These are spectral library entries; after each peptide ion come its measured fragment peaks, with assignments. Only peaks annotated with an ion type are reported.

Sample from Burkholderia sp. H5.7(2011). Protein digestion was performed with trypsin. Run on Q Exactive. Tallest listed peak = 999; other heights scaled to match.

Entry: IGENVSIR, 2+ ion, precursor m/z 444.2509
- 774.41 : 332 <y7>
- 756.41 : 15 <y7-H2O>
- 717.39 : 74 <y6>
- 699.38 : 11 <y6-H2O>
- 588.35 : 117 <y5>
- 571.32 : 10 <y5-NH3>
- 474.30 : 50 <y4>
- 397.17 : 11 <b4-NH3>
- 375.24 : 118 <y3>
- 358.21 : 14 <y3-NH3>
- 301.11 : 22 <GEN internal>
- 300.16 : 14 <b3>
- 288.20 : 19 <y2>
- 244.09 : 19 <EN internal>
- 214.12 : 11 <NV internal>
- 201.12 : 16 <SI internal>
- 187.07 : 26 <GE internal>
- 183.11 : 14 <SI-H2O internal>
- 175.12 : 101 <y1>
- 173.13 : 22 <SI-CO internal>
- 171.11 : 90 <b2>
- 159.08 : 12 <GE-CO internal>
- 158.09 : 14 <y1-NH3>
- 143.12 : 41 <a2>
- 102.06 : 42 <E immonium>
- 87.06 : 14 <N immonium>
- 86.10 : 999 <L/I immonium>
- 84.05 : 26 <E-H2O immonium>
- 72.08 : 62 <V immonium>
Estimated confidence: 99%

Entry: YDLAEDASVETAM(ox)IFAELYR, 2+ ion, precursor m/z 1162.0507
- 1545.75 : 432 <y13>
- 1459.73 : 403 <y12 isotope>
- 1458.72 : 246 <y12>
- 1394.73 : 248 <y12-CH4SO>
- 1359.65 : 759 <y11>
- 1129.57 : 280 <y9>
- 1065.58 : 300 <y9-CH4SO>
- 1058.55 : 278 <y8>
- 798.42 : 936 <y6>
- 651.35 : 841 <y5>
- 580.32 : 228 <y4>
- 463.22 : 342 <b4>
- 451.27 : 712 <y3>
- 392.18 : 999 <b3>
- 300.16 : 254 <DLA internal>
- 279.10 : 910 <b2>
- 175.12 : 343 <y1>
Estimated confidence: 99%